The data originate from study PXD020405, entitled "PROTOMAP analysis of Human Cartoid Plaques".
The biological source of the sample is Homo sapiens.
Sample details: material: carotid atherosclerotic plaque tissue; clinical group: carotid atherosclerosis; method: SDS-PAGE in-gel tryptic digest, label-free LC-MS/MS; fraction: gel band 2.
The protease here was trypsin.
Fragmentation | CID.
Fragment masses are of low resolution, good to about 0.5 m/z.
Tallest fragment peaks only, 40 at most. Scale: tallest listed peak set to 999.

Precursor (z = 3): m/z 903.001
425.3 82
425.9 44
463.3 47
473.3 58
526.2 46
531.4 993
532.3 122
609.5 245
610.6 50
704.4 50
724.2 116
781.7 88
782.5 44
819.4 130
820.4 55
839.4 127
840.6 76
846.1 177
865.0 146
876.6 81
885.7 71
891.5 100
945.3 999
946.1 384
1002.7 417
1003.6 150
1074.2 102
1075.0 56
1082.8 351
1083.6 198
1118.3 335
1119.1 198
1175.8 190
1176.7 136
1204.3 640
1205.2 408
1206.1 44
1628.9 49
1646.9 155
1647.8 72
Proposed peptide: DGQGDAC(cam)DPDDDNDGVPDDR(me)DNC(cam)R
Confidence: outside chance, 30%
Also possible: DGQGDAC(cam)DPDDDNDGVPDD(me)RDNC(cam)R (outside chance, 20%); DGQGDAC(cam)DPDDDNDGVPDDRD(me)NC(cam)R (outside chance, 20%); DGQGDAC(cam)DPDDDNDGVPD(me)DRDNC(cam)R (outside chance, 10%); other (outside chance, 20%)
Peak assignments under the best match:
425.3 82 y_6^2
425.9 44 n/a
463.3 47 n/a
473.3 58 b_5
526.2 46 b_6-H2O
531.4 993 y_8^2
532.3 122 n/a
609.5 245 y_10^2
610.6 50 n/a
704.4 50 b_7
724.2 116 y_12^2
781.7 88 y_13^2
782.5 44 n/a
819.4 130 b_8
820.4 55 b_8 iso1
839.4 127 n/a
840.6 76 n/a
846.1 177 y_22^3
865.0 146 y_23^3
876.6 81 n/a
885.7 71 n/a
891.5 100 n/a
945.3 999 y_16^2
946.1 384 n/a
1002.7 417 y_17^2
1003.6 150 n/a
1074.2 102 n/a
1075.0 56 n/a
1082.8 351 y_18^2
1083.6 198 n/a
1118.3 335 y_19^2
1119.1 198 n/a
1175.8 190 y_20^2
1176.7 136 n/a
1204.3 640 y_21^2
1205.2 408 n/a
1206.1 44 n/a
1628.9 49 n/a
1646.9 155 n/a
1647.8 72 n/a